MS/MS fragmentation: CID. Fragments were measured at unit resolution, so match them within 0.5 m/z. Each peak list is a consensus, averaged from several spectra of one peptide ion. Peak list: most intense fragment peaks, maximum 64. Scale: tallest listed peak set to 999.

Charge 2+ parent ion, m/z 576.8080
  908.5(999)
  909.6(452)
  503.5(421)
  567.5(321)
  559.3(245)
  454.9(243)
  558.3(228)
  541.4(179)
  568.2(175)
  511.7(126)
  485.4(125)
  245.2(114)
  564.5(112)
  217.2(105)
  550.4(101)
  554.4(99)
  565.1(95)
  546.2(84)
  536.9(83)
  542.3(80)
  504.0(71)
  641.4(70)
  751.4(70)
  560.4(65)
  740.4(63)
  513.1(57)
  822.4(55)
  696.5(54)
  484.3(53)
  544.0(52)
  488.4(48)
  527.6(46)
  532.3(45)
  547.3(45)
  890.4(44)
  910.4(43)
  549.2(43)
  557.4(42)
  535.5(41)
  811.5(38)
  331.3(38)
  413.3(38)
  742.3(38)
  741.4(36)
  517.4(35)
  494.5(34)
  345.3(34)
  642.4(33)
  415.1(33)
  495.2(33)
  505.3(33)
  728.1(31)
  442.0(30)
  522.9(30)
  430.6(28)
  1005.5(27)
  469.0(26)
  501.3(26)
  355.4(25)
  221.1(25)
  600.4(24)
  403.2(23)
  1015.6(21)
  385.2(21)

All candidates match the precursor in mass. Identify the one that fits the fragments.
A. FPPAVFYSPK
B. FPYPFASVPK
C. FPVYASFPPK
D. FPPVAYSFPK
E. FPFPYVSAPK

Candidate A: FPPAVFYSPK. For the b and y ions, the match counts are 12 for A, 9 for B, 7 for C, 8 for D and 8 for E.

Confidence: 99%
Ion assignments: 908.5 y8, 503.5 y9++, 567.5 precursor-H2O++, 454.9 y8++, 245.2 b2, 217.2 a2, 740.4 y6, 822.4 b7, 811.5 y7, 331.3 y3, 413.3 b4, 741.4 y6 isotope, 1005.5 y9, 385.2 a4